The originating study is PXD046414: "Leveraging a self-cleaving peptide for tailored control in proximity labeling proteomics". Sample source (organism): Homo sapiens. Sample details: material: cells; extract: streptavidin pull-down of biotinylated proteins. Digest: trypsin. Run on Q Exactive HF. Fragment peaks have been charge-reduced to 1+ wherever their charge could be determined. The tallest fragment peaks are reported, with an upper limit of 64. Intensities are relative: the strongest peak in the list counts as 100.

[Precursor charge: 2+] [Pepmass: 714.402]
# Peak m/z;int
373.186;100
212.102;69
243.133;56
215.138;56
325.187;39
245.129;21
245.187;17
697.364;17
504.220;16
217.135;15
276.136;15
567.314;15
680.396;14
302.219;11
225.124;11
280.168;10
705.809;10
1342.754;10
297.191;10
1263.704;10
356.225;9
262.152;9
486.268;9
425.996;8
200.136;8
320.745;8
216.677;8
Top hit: ELIPNIPFQMLL - 85% / none of these - 15%
Calculated mass: 1426.7894 Da
Explained intensity: 59%
Backbone bonds with an ion: 5 of 11
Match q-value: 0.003
From protein: Pyruvate carboxylase, mitochondrial (PC, P11498)
Position in protein: 632-643
Peptide ends: one end was not made by the enzyme
Order taken from the database: E1-L2, P4-N5, P7-M10
Fragment ions:
ion	m/z
internal PFQ	373.19
b2	243.13
a2	215.14
internal IPN	325.19
y2	245.19
internal PNIPFQ	697.36
b5	567.31
b6	680.40
b2-18	225.12
b3	356.23
internal IPFQ	486.27